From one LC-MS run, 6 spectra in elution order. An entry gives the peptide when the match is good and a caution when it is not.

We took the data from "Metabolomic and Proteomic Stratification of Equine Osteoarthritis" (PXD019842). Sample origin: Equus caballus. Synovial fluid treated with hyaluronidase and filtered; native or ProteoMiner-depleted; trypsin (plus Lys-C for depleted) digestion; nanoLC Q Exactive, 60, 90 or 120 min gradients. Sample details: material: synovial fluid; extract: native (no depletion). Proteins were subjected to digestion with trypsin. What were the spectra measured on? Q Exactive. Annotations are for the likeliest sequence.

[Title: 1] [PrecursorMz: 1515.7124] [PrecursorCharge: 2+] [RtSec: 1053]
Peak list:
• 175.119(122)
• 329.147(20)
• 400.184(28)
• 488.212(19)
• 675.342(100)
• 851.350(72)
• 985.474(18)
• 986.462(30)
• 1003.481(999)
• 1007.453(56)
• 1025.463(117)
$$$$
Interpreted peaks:
y1: 175.119
b8-H2O: 985.474
b8-NH3: 986.462
b8: 1003.481
First choice: VHM(+15.99)KC(+57.02)FLAFTQAKTFHEASEDC(+57.02)ISR picked at isotope +1
Confidence in the match: 50%
Competing matches: VH(+15.99)MKC(+57.02)FLAFTQAKTFHEASEDC(+57.02)ISR picked at isotope +1 (5%); other (45%)
The site of the modification is ambiguous.

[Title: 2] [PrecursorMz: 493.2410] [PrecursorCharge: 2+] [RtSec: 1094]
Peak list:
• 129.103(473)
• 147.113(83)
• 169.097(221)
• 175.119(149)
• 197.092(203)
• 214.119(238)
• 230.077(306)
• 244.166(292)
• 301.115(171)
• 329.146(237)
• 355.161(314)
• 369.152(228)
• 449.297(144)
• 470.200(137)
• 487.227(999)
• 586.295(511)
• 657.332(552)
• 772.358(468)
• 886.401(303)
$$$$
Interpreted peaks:
y1: 175.119
b2-NH3: 197.092
b2: 214.119
internal ND: 230.077
internal NDA: 301.115
b3: 329.146
y3-NH3: 369.152
y4-NH3: 470.200
y4: 487.227
y5: 586.295
y6: 657.332
y7: 772.358
y8: 886.401
First choice: VNDAVTND(-18.01)R
Confidence in the match: 70%
Competing matches: VNDAVT(-18.01)NDR (15%)
The site of the modification is ambiguous.

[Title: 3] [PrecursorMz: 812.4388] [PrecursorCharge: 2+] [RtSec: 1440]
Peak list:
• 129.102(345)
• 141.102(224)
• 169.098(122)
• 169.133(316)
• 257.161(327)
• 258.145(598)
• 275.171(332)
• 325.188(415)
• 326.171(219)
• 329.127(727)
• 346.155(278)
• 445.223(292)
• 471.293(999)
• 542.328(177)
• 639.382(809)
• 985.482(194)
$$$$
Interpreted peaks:
y1-H2O: 129.102
internal PA-CO: 141.102
internal PA: 169.098
y2-H2O: 257.161
y2-NH3: 258.145
y2: 275.171
internal PVQ: 325.188
b2-NH3: 329.127
b2: 346.155
b3: 445.223
y4: 471.293
y5: 542.328
y6: 639.382
b8: 985.482
First choice: (+57.02)-C(+57.02)KVNNQALPAPVQK
Confidence in the match: 25%
Competing matches: C(+57.02)K(+57.02)VNNQALPAPVQK (15%); other (60%)
The site of the modification is ambiguous.

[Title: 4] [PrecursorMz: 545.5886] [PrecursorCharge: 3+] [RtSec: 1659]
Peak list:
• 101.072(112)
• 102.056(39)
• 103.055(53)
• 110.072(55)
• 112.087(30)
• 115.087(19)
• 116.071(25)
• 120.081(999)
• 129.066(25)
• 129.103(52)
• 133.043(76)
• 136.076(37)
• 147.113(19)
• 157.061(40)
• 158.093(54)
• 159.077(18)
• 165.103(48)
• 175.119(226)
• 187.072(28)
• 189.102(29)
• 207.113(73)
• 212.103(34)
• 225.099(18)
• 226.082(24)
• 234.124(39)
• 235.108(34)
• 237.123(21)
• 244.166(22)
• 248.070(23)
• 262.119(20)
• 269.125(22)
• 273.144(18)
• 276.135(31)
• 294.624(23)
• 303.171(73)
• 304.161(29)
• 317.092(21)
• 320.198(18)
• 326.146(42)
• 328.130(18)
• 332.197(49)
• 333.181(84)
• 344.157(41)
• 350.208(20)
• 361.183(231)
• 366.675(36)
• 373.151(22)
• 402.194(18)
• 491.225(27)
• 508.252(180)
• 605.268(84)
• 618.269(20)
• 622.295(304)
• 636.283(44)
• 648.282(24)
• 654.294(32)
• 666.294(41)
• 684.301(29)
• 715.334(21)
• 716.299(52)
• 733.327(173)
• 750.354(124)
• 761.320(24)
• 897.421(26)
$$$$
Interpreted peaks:
Imm-Q: 101.072
Imm-E: 102.056
Imm-R-NH3: 112.087
Imm-F: 120.081
Imm-C(cam): 133.043
y1-NH3: 158.093
internal GE-CO: 159.077
y1: 175.119
internal GE: 187.072
internal SF-CO: 207.113
internal NF-CO: 234.124
internal SF: 235.108
internal C(+57.02)S: 248.070
internal NF: 262.119
internal FQ: 276.135
y2: 304.161
y3-NH3: 344.157
y3: 361.183
y6-H2O²⁺: 366.675
y4-NH3: 491.225
y4: 508.252
y5-NH3: 605.268
y5: 622.295
y6-NH3: 733.327
y6: 750.354
y7: 897.421
First choice: LK(+162.05)C(+57.02)SSFQNFGER
Confidence in the match: 90%
Competing matches: -
Chemical formula: C69H107N19O25S | Protein's organism: Equus caballus | Residues the ladder does not order: L1-S5

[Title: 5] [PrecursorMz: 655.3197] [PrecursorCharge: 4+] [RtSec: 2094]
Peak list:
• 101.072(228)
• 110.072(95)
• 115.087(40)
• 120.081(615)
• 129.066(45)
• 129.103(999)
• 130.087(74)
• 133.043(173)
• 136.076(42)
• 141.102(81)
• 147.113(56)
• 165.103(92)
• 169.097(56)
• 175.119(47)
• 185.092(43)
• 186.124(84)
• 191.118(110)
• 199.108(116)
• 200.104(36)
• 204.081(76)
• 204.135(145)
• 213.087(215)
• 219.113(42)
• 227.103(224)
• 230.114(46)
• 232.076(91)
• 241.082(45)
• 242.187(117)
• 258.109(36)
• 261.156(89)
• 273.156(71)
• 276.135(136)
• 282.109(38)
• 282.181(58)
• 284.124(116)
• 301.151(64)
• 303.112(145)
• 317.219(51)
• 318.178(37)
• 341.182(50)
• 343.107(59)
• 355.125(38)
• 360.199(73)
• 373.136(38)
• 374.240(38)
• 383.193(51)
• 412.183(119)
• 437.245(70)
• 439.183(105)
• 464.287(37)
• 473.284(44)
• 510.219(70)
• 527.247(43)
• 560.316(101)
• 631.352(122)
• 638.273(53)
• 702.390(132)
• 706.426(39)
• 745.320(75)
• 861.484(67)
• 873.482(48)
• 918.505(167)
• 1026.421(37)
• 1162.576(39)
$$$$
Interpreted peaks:
Imm-Q: 101.072
Imm-F: 120.081
y1-H2O: 129.103
y1-NH3: 130.087
Imm-C(cam): 133.043
y1: 147.113
y2-H2O: 186.124
y2: 204.135
b2: 242.187
internal PDA: 284.124
internal C(+57.02)AA: 303.112
y3: 317.219
internal QED-H2O: 355.125
internal QED: 373.136
internal PDAQ: 412.183
internal PEPD: 439.183
y4: 464.287
internal PEPDA: 510.219
First choice: LKPEPDAQC(+57.02)AAFQEDPDK(+114.03)FLGK
Confidence in the match: 40%
Competing matches: other (60%)

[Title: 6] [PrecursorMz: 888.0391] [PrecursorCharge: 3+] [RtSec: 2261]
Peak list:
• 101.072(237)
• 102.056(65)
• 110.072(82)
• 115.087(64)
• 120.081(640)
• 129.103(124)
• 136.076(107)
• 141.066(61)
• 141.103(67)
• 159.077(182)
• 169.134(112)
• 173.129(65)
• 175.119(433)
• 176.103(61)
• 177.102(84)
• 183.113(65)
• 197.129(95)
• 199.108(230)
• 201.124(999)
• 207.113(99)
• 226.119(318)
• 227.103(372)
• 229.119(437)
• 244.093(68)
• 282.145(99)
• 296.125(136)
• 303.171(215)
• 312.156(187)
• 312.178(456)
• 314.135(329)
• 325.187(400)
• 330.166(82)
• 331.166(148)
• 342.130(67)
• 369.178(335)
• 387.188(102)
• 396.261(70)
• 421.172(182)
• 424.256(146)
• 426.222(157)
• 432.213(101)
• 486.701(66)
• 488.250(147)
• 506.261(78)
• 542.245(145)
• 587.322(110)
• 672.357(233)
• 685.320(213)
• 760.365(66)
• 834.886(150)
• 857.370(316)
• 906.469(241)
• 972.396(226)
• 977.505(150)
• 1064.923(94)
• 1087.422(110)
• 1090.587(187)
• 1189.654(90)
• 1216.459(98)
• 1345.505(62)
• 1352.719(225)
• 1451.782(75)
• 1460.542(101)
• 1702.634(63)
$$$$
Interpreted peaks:
Imm-Q: 101.072
Imm-E: 102.056
Imm-H: 110.072
Imm-F: 120.081
internal TG-H2O: 141.066
internal TG: 159.077
y1: 175.119
internal PE-CO: 199.108
a2: 201.124
internal PE: 227.103
b2: 229.119
internal QN(+0.98): 244.093
internal PES-H2O: 296.125
b3-H2O: 312.156
y2: 312.178
internal PES: 314.135
b3: 330.166
b4-H2O: 369.178
b4: 387.188
y3: 426.222
y8²⁺: 486.701
y5: 685.320
y7: 857.370
y8: 972.396
y18²⁺: 1064.923
y9: 1087.422
y10: 1216.459
y11: 1345.505
y12: 1460.542
y14: 1702.634
First choice: DLTGFPESLNQN(+0.98)EEDDGDC(+57.02)VNHR
Confidence in the match: 85%
Competing matches: DLTGFPESLN(+0.98)QNEEDDGDC(+57.02)VNHR (10%)
The site of the modification is ambiguous.
Chemical formula: C107H160N32O46S | Protein's organism: Equus caballus | Residues the ladder does not order: D1-L2, P6-L9, N10-Q11, G17-D18, C19-V20